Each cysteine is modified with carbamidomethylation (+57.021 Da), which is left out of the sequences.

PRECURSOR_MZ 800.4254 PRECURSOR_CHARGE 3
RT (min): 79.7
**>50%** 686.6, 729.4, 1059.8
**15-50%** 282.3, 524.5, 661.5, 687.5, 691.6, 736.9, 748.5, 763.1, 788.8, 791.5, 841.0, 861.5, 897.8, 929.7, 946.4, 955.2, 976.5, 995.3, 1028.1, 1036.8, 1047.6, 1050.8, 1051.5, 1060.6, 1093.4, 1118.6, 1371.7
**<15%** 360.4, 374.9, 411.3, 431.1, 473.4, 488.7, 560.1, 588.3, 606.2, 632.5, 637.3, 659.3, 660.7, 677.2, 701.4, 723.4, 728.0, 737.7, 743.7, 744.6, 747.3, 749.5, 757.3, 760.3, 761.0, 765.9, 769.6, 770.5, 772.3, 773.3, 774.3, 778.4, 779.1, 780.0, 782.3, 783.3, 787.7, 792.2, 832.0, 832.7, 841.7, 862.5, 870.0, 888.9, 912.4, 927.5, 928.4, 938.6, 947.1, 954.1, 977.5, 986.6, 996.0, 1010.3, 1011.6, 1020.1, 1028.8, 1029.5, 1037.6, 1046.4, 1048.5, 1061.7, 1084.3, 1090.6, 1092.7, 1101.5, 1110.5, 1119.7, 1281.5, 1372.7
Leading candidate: LTLYDIAHTPGVAADLSHIETR[+6.0201]
Match confidence: 99%
Formula: C100[13C]6H169N29O34; Monoisotopic mass: 2398.2588 Da; Mass error: -1.8 ppm; Intensity explained: 61%; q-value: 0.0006; Source protein: Malate dehydrogenase, mitochondrial (Mdh2, P08249); Order not fixed by the main ion series: L1-T2, A7-H8, P10-V12, T21-R22
Peak assignments: 1059.8 is b20^2, 729.4 is y20^3, 686.6 is y13^2, 748.5 is y6, 1036.8 is y19^2, 955.2 is y18^2, 841.0 is y16^2, 897.8 is y17^2, 861.5 is y7, 736.9 is y14^2, 282.3 is y2, 661.5 is y5, 524.5 is y4 or y9^2, 976.5 is y8, 1118.6 is y10, 1371.7 is y13, 1050.8 is b20-18^2, 995.3 is b19^2, 1047.6 is y9, 1093.4 is y20^2, 929.7 is b18-18^2, 761.0 is b15-18^2, 560.1 is y10^2, 749.5 is y6+i, 938.6 is b18^2, 1372.7 is y13+i, 977.5 is y8+i, 862.5 is y7+i, 1048.5 is y9+i, 927.5 is b8, 411.3 is y3, 677.2 is b13^2, 1119.7 is y10+i, 588.3 is b5-18, 701.4 is b6-18, 870.0 is b17^2, 473.4 is b4-18, 928.4 is b8+i, 606.2 is b5, 374.9 is y6^2

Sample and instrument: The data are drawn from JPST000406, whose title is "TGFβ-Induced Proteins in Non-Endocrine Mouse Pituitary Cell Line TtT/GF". Organism(s): Mus musculus. Digestion was done with trypsin. Instrument | LTQ Orbitrap. MS2 resolution: low (0.5 m/z tolerance).